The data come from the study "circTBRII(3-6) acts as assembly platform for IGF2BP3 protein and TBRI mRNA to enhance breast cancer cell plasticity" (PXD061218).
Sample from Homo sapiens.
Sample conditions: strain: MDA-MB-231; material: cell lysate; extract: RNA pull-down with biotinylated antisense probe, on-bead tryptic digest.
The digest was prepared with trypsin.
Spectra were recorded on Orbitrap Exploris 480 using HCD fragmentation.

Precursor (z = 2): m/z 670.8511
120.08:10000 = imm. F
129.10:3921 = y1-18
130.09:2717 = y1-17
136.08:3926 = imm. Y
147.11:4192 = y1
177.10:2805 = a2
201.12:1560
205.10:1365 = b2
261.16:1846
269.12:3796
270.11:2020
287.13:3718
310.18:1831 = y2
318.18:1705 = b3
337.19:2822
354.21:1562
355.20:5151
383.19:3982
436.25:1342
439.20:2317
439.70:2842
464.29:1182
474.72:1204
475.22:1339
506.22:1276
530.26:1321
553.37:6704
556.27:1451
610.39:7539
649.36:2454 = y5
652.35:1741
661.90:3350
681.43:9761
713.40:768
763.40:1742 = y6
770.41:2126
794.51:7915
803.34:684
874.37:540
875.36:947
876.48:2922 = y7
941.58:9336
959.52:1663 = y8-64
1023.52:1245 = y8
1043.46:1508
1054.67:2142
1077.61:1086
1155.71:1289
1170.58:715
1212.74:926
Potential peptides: {"GFIM[Oxidation]INPLEYK": "99%"}
Chemical formula: C63H97N13O17S
Error: +2.3 ppm
Bonds covered: 7 of 10
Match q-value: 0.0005
Protein match: Endonuclease 8-like 3 (NEIL3, Q8TAT5)
Residues: 100-110
Organism: Homo sapiens
Precursor neutral mass: 1339.688 Da